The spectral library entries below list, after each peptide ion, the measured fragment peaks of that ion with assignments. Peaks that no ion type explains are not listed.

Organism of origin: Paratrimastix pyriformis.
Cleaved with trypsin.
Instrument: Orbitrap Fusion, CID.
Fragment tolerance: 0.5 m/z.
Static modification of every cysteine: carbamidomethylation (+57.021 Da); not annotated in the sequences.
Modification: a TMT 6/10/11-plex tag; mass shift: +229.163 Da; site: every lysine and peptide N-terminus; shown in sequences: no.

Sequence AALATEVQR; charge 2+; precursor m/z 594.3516
pk 175.3 11 <y1>
pk 273.3 13 <a1>
pk 301.3 34 <b1>
pk 343.3 25 <y6-H2O++>
pk 372.3 25 <b2>
pk 402.3 67 <y3>
pk 485.3 34 <b3>
pk 531.2 12 <y4>
pk 556.3 34 <b4>
pk 585.4 66 <p-H2O++>
pk 632.3 16 <y5>
pk 657.4 22 <b5>
pk 703.3 38 <y6>
pk 768.4 20 <b6-H2O>
pk 786.4 100 <b6>
pk 816.4 32 <y7>
pk 885.5 50 <b7>
pk 887.5 64 <y8>
pk 1013.6 37 <b8>
Assignment confidence: 99%

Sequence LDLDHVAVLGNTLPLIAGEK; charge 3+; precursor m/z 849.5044
pk 461.8 7 <b6++>
pk 478.9 11 <y7++>
pk 497.3 28 <b7++>
pk 546.7 15 <b8++>
pk 562.3 31 <y3>
pk 563.2 9 <y3 M+1>
pk 603.5 27 <b9++>
pk 633.4 34 <y4>
pk 634.5 9 <y4 M+1>
pk 688.8 11 <b11++>
pk 730.6 38 <b12-H2O++>
pk 739.7 46 <b12++>
pk 796.2 81 <b13++>
pk 956.6 100 <y7>
pk 993.0 8 <b17++>
pk 1069.7 16 <y8>
Assignment confidence: 99%

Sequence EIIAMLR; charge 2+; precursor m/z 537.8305
pk 158.1 5 <y1-NH3>
pk 175.2 34 <y1>
pk 271.2 17 <y2-NH3>
pk 288.2 7 <y2>
pk 331.2 11 <a1>
pk 359.2 32 <b1>
pk 402.2 6 <y3-NH3>
pk 419.1 4 <y3>
pk 444.2 5 <a2>
pk 472.2 22 <b2>
pk 490.3 23 <y4>
pk 528.8 33 <p-H2O++>
pk 585.3 35 <b3>
pk 603.3 24 <y5>
pk 656.4 75 <b4>
pk 716.3 40 <y6>
pk 759.5 4 <a5>
pk 787.5 100 <b5>
pk 900.5 54 <b6>
pk 901.7 6 <b6 M+1>
Assignment confidence: 99%

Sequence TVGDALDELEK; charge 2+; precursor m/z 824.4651
pk 331.2 11 <b1>
pk 376.2 22 <y1>
pk 402.2 4 <a2>
pk 430.2 10 <b2>
pk 487.2 9 <b3>
pk 505.3 18 <y2>
pk 602.3 98 <b4>
pk 603.3 5 <b4 M+1>
pk 618.3 22 <y3>
pk 673.3 14 <b5>
pk 729.3 10 <y4-H2O>
pk 747.4 62 <y4>
pk 748.5 5 <y4 M+1>
pk 786.4 15 <b6>
pk 815.4 36 <p-H2O++>
pk 862.5 17 <y5>
pk 901.5 63 <b7>
pk 975.5 14 <y6>
pk 1030.4 17 <b8>
pk 1046.7 100 <y7>
pk 1143.6 15 <b9>
pk 1161.7 8 <y8>
pk 1218.7 26 <y9>
pk 1219.8 6 <y9 M+1>
pk 1272.7 22 <b10>
pk 1317.7 18 <y10>
Assignment confidence: 99%